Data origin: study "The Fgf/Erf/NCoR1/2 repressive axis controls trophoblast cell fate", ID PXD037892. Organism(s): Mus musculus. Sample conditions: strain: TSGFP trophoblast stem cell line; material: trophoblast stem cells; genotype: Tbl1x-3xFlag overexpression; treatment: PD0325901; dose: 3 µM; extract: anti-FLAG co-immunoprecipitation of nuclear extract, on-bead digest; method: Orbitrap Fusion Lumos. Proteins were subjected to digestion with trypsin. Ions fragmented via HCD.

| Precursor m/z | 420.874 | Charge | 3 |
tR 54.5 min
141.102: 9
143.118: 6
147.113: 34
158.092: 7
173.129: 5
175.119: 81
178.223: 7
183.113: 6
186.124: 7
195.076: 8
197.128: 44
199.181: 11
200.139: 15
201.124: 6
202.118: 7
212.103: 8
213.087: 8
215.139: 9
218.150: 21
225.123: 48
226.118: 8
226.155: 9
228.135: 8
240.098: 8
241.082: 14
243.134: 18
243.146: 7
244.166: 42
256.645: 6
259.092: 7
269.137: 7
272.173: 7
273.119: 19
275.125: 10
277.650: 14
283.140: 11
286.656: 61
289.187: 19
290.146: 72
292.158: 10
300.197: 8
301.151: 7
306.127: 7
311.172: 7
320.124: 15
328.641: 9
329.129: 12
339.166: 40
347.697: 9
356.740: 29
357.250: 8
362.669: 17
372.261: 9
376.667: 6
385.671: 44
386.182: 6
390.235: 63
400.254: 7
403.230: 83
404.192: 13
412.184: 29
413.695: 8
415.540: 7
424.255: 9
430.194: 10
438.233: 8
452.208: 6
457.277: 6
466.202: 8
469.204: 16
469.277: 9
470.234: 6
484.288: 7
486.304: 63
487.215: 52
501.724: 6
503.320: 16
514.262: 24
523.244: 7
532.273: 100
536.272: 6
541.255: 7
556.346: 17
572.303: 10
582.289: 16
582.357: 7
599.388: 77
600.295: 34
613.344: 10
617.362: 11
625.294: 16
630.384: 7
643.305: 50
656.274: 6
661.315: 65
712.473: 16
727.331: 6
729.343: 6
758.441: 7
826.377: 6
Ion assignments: y1 +R (175.12) | y2 +D (290.15) | y3 +I (403.23) | y3++ (202.12) | y4 +E (532.27) | y5 +E (661.32) | b3 +DGK (301.15) | b4 +E (430.19) | b5 +G (487.22) | b6 +I (600.30) | b7 +E (729.34) | y1-NH3 (158.09) | y2-NH3 (273.12) | y4-H2O (514.26) | y5-H2O (643.31) | y9-NH3++ (536.27) | b3-H2O (283.14) | b4-H2O (412.18) | b5-H2O (469.20) | b6-H2O (582.29) | a6 (572.30)
Ranking:
  DGKEGIEEIDR, probability 99%
Modifications: none
Calculated mass: 1259.5994 Da
Matched intensity: 38%
Bond coverage: 8 of 10
Organism: Mus musculus